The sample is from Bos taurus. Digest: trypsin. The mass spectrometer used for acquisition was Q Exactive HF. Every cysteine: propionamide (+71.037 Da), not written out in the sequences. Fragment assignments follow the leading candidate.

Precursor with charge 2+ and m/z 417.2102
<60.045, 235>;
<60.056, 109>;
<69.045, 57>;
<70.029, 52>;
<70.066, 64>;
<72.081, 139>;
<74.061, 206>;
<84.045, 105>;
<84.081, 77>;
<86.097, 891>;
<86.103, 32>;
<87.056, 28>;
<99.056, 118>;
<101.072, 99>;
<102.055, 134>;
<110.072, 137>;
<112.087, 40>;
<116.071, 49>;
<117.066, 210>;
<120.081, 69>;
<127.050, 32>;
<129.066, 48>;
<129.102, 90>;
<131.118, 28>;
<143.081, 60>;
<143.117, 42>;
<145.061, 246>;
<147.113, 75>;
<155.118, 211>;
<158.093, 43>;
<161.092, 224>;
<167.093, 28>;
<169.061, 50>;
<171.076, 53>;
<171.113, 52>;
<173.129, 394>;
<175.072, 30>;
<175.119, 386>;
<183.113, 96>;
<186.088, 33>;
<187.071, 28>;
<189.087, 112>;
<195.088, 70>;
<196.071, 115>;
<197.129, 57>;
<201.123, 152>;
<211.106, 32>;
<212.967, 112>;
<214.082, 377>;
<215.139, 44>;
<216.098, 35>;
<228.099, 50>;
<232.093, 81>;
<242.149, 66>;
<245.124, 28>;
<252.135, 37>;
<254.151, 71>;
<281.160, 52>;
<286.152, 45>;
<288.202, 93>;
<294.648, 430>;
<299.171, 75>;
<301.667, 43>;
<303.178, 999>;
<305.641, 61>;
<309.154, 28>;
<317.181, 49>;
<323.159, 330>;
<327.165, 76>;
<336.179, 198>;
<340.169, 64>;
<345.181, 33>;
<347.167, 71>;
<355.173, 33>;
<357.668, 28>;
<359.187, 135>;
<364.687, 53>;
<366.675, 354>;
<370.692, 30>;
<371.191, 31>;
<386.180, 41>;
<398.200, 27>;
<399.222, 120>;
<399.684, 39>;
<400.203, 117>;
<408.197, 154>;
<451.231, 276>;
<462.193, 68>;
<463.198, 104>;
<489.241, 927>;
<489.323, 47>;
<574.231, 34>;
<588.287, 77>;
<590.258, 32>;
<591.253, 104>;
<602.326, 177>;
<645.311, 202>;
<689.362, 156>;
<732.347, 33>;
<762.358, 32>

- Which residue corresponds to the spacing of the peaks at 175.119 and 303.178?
  For a gap of 128.059, the match is glutamine (Q), with residue mass 128.059.

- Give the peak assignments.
  Imm-S	60.045
Imm-Q-NH3	84.045
Imm-L/I	86.097
Imm-Q	101.072
Imm-R-NH3	112.087
a2	117.066
b2-H2O	127.050
b2	145.061
y1-NH3	158.093
internal SL-CO	173.129
internal SS	175.072
y1	175.119
internal SL-H2O	183.113
internal AD	187.071
internal SL	201.123
b3-H2O	214.082
b3	232.093
y4++	245.124
y2-NH3	286.152
y5++	301.667
y2	303.178
a4	317.181
b4-H2O	327.165
y6-H2O++	336.179
b4	345.181
b5-H2O	398.200
y4	489.241
y5	602.326
y6	689.362

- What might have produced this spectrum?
  GSSLADQR
How sure: fairly high, 95%
Apparently also in the isolation window: AGLQDGDR (2+), giving b2 129.066, b3 242.149, y3 347.167, y4 462.193, y5 590.258